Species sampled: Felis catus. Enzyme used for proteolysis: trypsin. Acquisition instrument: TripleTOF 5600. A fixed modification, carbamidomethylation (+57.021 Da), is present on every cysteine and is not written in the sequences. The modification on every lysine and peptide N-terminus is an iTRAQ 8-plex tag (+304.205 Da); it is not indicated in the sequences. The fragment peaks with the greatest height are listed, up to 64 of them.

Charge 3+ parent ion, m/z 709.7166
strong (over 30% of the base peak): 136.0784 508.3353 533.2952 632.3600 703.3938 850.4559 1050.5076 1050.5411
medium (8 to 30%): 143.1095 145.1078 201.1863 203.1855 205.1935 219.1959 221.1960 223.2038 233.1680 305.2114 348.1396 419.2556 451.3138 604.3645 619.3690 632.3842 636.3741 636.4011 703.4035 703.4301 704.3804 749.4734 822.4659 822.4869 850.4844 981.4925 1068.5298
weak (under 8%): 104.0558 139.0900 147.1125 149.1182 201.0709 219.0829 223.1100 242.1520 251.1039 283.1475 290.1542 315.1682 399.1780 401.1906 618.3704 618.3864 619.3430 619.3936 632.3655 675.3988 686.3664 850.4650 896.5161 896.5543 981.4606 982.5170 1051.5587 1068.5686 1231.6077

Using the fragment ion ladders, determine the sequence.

Charge 3+ and m/z 709.7166 put the neutral mass of the precursor at 2126.128 Da.

y series (read from the C-terminus; start 19.018, water plus a proton):
y1 451.3138: +432.2960 = K(+304.21)
y2 508.3353: +57.0215 = G
y3 636.4011: +128.0658 = Q
y4 749.4734: +113.0723 = L/I
y5 896.5543: +147.0809 = F
Interval from the last y ion to the full peptide (MH+): 1230.58 = a gap of unknown composition

b ladder, starting at 1.007 for a proton, read from the N-terminus:
b1 419.2556: +418.2483 = N with the terminal +304.21
b2 533.2952: +114.0396 = N
b3 632.3655: +99.0703 = V
b4 703.4035: +71.0380 = A
b5 850.4650: +147.0615 = F
b7 1068.5298: +218.0648 = possibly A + M(+15.99), or M + S (order not shown)
b8 1231.6077: +163.0779 = Y

These steps get as far as NNVAF(218.0648 Da)YFLQGK, leaving the gaps open. Each L may be isoleucine.

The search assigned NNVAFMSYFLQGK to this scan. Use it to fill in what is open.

218.0648: MS, 218.073 by calculation
Calculated mass 2126.144 Da; observed 2126.128 Da.

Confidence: 99%
Peak labels:
immonium Y	136.0784
int(SY)	251.1039
whole tag	305.2114
b1	419.2556
y1	451.3138
y2	508.3353
b2	533.2952
a3	604.3645
y3-H2O	618.3864
y3-NH3	619.3690
b3	632.3655
y3	636.4011
b4-NH3	686.3664
b4	703.4035
y9-NH3(2+)	704.3804
y4	749.4734
b5	850.4650
y5	896.5543
b7-H2O	1050.5411
b7	1068.5298
b8	1231.6077